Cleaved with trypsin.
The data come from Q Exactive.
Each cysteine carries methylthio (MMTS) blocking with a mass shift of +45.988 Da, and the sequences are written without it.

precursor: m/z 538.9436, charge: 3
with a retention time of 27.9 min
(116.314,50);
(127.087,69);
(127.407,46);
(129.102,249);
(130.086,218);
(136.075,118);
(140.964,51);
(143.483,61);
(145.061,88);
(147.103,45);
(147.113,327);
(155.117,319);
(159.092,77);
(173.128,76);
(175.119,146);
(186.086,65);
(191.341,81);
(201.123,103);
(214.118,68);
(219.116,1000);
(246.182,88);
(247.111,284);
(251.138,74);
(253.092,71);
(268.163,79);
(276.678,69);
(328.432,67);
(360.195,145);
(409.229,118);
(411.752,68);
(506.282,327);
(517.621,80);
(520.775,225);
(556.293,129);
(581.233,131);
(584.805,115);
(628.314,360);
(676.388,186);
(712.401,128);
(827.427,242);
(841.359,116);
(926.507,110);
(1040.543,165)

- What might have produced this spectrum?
  1. M[Oxidation]VLSGAGGVDHDTLVK, 99%

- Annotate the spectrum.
  a2 = 219.116; y13++ = 628.314; y1 = 147.113; b2 = 247.111; y1-H2O = 129.102; y7 = 827.427; y10++ = 520.775; y1-NH3 = 130.086; y10 = 1040.543; b3 = 360.195; y11++ = 556.293; y6 = 712.401; y12++ = 584.805; y8 = 926.507; internal LS = 201.123; internal SG = 145.061; y2 = 246.182; internal LS-CO = 173.128; internal DH = 253.092; internal GGV = 214.118; internal GAG = 186.086

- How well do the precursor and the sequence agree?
  The theoretical m/z is 538.9434, which gives an error of +0.4 ppm.

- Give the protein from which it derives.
  Mitochondrial-processing peptidase subunit beta (LOC103512280, A0A1S3D669), residues 134 to 149.

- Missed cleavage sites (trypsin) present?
  It has none.